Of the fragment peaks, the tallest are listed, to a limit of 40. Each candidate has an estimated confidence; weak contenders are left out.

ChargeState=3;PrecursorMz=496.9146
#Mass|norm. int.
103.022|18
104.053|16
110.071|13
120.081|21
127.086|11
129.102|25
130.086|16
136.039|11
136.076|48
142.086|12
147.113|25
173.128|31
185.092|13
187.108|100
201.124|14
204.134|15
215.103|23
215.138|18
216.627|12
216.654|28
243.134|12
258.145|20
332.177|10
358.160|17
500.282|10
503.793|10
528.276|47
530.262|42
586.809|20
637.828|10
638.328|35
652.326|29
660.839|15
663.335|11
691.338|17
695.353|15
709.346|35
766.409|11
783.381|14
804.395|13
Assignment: DVLEDIPRW(diox)EGK (confidence 35%)
Precursor neutral mass: 1487.722 Da
Marked peaks:
- 129.102: y1-18
- 130.086: y1-17
- 147.113: y1
- 187.108: a2
- 204.134: y2
- 215.103: b2
- 358.160: internal LED
- 637.828: y10^2+
- 804.395: y6

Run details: Derived from Mus musculus. Experimental condition: strain: C57BL/10J; extract: SDS lysate, MED FASP LysC and trypsin digest. The protein sample was treated with trypsin for digestion. The spectra come from Q Exactive HF, and fragmentation was by HCD.